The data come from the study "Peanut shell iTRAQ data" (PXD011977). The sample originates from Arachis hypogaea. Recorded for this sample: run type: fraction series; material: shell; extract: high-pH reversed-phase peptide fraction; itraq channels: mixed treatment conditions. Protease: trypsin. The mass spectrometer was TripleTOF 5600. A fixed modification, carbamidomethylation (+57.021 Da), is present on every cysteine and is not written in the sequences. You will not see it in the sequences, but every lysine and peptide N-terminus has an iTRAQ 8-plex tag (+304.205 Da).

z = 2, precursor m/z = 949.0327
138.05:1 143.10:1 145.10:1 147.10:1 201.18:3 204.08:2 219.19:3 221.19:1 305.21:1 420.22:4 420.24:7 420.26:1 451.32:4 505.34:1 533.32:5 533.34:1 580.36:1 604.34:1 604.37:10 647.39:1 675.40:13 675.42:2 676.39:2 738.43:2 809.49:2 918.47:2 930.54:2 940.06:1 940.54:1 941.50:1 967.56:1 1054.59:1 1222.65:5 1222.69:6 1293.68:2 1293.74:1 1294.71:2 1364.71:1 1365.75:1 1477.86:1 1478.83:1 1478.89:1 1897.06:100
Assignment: DIAAPASASASAEK
Confidence: confident, 99%
Modifications: only the fixed ones | Calculated monoisotopic mass: 1896.0414 Da | Precursor error: +5.0 ppm | Intensity explained: 26% | Bonds covered: 9 of 13 | Observed mass: 1896.051 Da
Explained peaks:
mz,ion
420.24,b1
451.32,y1
505.34,a2
533.32,b2
580.36,y2
604.37,b3
675.40,b4
738.43,y4
930.54,b7
1054.59,y8
1222.65,y10
1293.68,y11
1364.71,y12